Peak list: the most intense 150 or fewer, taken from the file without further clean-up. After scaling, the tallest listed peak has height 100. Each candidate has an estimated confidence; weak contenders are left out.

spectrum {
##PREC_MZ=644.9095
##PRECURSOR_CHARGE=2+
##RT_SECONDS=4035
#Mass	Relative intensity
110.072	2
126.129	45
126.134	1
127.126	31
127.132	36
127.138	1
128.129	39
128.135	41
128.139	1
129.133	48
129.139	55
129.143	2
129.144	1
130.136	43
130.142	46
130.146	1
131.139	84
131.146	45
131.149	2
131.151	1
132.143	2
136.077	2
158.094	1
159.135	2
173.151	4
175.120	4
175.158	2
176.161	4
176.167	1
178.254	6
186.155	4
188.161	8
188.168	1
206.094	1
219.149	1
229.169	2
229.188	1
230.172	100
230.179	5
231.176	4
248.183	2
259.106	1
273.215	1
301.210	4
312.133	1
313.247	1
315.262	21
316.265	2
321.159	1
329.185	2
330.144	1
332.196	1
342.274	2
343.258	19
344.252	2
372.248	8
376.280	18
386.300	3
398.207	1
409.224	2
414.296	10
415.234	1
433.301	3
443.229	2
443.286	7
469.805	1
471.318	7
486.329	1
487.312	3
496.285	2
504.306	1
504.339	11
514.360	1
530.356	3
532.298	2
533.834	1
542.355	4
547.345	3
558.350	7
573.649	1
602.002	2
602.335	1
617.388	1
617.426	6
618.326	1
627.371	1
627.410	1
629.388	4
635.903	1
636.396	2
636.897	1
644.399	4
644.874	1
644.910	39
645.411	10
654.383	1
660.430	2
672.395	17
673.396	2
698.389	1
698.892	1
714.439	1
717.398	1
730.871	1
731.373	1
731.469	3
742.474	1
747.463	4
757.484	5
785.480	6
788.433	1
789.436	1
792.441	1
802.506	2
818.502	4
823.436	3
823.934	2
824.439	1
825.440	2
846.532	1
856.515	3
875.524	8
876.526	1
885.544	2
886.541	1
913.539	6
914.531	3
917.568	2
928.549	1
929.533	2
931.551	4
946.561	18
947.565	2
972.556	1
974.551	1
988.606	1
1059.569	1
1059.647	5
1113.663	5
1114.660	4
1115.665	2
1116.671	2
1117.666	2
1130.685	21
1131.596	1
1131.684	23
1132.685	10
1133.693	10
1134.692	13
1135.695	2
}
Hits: {"(+229.16)-IAGSNLQK(+229.16)": "99%"}
Formula: C51[13C]8H103N13[15N]2O16; Share of listed intensity explained: 77%; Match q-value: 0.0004; Protein: Methyltransferase type 12 (Dhaf_1649, B8FPH0)
Peaks accounted for:
y1: 376.280
y2: 504.339
y3: 617.426
y4: 731.469
y5: 818.502
y6: 875.524
y7: 946.561
b1: 343.258
b2: 414.296
b3: 471.318
b4: 558.350
b5: 672.395
b6: 785.480
b7: 913.539
y2-H2O: 486.329
y2-NH3: 487.312
y4-NH3: 714.439
y7-H2O: 928.549
y7-NH3: 929.533
b5-H2O: 654.383
a1: 315.262
a2: 386.300
a4: 530.356
a5: 644.399
a6: 757.484
a7: 885.544
p-H2O++: 635.903
p-NH3++: 636.396
p++: 644.910
int GSN: 259.106
int AGSN: 330.144
int SNLQ: 443.229
whole tag: 230.172
tag reporter: 126.129
tag reporter: 126.134
tag reporter: 127.126
tag reporter: 127.132
tag reporter: 127.138
tag reporter: 128.129
tag reporter: 128.135
tag reporter: 128.139
tag reporter: 129.133
tag reporter: 129.139
tag reporter: 129.143
tag reporter: 129.144
tag reporter: 130.136
tag reporter: 130.142
tag reporter: 130.146
tag reporter: 131.139
tag reporter: 131.146
tag reporter: 131.149
tag reporter: 131.151
whole tag M+1: 231.176
a1 M+1: 316.265
p-NH3++ M+1: 636.897
p++ M+1: 645.411
b5 M+1: 673.396
y6 M+1: 876.526
a7 M+1: 886.541
y7 M+1: 947.565

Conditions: The sample was sourced from Desulfitobacterium hafniense DCB-2. Recorded for this sample: strain: DCB-2; material: cells; extract: OFF-Gel peptide fraction; fraction: 12. Digestion protease: trypsin. Instrument = Orbitrap Fusion Lumos; fragmentation = HCD.